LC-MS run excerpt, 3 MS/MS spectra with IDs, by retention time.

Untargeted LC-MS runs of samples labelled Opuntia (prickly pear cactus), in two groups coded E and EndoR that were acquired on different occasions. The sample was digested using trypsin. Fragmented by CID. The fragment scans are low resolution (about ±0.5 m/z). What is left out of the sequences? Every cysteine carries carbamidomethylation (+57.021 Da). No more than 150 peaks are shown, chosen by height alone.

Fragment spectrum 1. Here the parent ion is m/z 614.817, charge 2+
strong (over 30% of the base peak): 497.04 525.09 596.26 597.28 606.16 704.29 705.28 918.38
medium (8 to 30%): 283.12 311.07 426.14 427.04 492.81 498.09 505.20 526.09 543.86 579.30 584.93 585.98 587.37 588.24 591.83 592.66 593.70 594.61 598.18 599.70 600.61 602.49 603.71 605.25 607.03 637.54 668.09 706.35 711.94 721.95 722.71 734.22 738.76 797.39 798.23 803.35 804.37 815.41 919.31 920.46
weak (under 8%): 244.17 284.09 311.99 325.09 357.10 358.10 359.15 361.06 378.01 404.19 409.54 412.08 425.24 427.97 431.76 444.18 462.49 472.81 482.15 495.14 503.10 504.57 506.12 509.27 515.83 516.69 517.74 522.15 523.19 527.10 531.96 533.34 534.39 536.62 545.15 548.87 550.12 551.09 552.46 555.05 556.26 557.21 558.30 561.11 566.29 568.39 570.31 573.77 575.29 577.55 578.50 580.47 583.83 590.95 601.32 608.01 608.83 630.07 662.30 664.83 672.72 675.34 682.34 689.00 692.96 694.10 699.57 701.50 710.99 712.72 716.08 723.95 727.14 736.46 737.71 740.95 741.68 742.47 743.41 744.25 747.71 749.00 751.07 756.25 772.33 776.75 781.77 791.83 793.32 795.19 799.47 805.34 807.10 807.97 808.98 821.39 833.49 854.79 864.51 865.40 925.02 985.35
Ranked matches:
  YFDVPYSLPK | almost certain
Theoretical neutral mass: 1227.6176 Da; Explained intensity: 28%
What each peak is: 244.17 y2, 283.12 a2, 311.07 b2, 357.10 y3, 426.14 b3 or y4-H2O, 444.18 y4, 525.09 b4, 526.09 b4 13C, 606.16 precursor-H2O^2, 704.29 y6, 705.28 y6 13C, 803.35 y7, 918.38 y8, 919.31 y8 13C, 985.35 b8

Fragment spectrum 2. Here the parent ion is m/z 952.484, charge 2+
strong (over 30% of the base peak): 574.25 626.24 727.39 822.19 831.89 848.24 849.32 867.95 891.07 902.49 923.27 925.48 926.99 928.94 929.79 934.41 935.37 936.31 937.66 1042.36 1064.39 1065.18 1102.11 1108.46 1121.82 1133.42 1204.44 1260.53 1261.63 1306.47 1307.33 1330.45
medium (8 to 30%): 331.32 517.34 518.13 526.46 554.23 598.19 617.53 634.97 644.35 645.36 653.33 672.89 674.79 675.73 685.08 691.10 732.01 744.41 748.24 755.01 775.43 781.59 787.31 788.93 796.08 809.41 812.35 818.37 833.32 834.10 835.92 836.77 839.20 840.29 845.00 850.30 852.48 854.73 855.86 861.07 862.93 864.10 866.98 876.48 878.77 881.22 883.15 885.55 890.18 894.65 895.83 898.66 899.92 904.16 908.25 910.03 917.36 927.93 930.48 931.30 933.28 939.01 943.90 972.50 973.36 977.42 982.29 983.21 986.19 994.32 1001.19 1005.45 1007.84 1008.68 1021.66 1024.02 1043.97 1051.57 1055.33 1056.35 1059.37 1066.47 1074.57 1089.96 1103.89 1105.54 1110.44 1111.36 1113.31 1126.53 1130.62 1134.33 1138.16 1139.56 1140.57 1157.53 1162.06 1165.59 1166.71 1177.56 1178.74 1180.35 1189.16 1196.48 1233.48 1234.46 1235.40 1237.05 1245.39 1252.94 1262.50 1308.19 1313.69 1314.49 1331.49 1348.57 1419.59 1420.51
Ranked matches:
  WGGALIELSQFQGPADSK | highly likely
Theoretical neutral mass: 1902.9476 Da; Explained intensity: 14%
What each peak is: 517.34 y5, 574.25 y6, 598.19 b6, 727.39 b7, 812.35 a8, 849.32 y8, 850.30 y8 13C, 977.42 y9, 1055.33 b10, 1056.35 b10 13C, 1064.39 y10, 1177.56 y11, 1178.74 y11 13C, 1306.47 y12, 1307.33 y12 13C, 1330.45 b12, 1331.49 b12 13C, 1419.59 y13

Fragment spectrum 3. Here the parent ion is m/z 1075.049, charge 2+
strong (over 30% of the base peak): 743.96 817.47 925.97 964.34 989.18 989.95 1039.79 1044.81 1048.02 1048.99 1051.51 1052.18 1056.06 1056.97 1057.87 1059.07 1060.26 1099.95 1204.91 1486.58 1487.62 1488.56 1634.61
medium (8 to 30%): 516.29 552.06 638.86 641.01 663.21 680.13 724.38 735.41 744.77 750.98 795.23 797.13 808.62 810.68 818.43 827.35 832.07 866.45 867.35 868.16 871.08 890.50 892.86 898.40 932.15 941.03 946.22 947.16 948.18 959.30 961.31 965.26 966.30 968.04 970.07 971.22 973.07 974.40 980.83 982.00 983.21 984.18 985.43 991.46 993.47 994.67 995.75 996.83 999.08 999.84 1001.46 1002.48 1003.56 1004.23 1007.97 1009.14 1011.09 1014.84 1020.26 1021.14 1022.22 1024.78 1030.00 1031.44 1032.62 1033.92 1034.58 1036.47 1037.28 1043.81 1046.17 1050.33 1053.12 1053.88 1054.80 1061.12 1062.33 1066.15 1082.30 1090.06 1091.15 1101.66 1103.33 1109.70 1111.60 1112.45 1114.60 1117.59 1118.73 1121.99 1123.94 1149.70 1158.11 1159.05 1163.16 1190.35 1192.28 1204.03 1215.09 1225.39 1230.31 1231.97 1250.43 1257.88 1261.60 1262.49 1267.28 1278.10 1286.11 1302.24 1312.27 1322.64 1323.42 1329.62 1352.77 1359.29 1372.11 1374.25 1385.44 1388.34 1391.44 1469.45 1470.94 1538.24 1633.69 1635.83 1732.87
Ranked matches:
  GDIMVFPQALLHFQFNSGK | almost certain
Theoretical neutral mass: 2148.0826 Da; Explained intensity: 18%
What each peak is: 516.29 b5, 663.21 b6 or y6-NH3, 743.96 y13^2, 817.47 y14^2, 827.35 y7, 964.34 y8, 965.26 y8 13C, 989.18 y17^2, 1066.15 precursor-H2O^2, 1261.60 y11, 1262.49 y11 13C, 1322.64 b12, 1486.58 y13, 1487.62 y13 13C, 1633.69 y14, 1732.87 y15